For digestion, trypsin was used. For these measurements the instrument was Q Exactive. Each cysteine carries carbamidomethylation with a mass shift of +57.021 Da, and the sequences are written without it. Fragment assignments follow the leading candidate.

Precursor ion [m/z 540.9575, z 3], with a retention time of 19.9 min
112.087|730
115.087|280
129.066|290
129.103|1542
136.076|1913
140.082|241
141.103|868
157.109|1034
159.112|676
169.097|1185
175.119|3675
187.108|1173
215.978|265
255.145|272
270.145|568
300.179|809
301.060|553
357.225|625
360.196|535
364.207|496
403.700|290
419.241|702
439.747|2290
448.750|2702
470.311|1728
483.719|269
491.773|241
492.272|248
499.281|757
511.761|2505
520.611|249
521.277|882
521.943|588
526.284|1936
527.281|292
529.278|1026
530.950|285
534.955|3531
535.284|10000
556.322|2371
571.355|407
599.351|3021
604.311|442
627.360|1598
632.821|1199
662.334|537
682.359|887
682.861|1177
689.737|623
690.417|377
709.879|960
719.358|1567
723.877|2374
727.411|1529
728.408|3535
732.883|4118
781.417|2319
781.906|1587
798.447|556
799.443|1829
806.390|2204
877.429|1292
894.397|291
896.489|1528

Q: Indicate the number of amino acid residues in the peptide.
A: 14 residues.

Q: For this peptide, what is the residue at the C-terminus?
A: R (arginine).

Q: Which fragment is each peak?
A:
175.119  y1 +R
360.196  y3 +GQ
511.761  y9^2
632.821  y11^2 +LE
682.359  y12^2 +V
732.883  y13^2 +T
357.225  b3 +RTV
470.311  b4 +L
599.351  b5 +E
300.179  b5^2
727.411  b6 +Q
364.207  b6^2
798.447  b7 +A
723.877  b13^2
157.109  y1-H2O
662.334  y5-NH3
719.358  y6-NH3
806.390  y7-NH3
403.700  y7-NH3^2
877.429  y8-NH3
781.417  b7-NH3
571.355  a5
534.955  precursor-H2O^3
535.284  precursor-NH3^3
112.087  imm R-NH3
136.076  imm Y
682.861  y12^2 iso1

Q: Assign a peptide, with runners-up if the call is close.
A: RTVLEQASGYRGQR
Reliability: secure, 99%
Not ruled out: none close
Probably co-isolated: VSPATAGPQVR, 2+, precursor 541.80. Ions: b2 187.108, b6 527.281, y5 556.322, y6 627.360, y7 728.408, y8 799.443, y9 896.489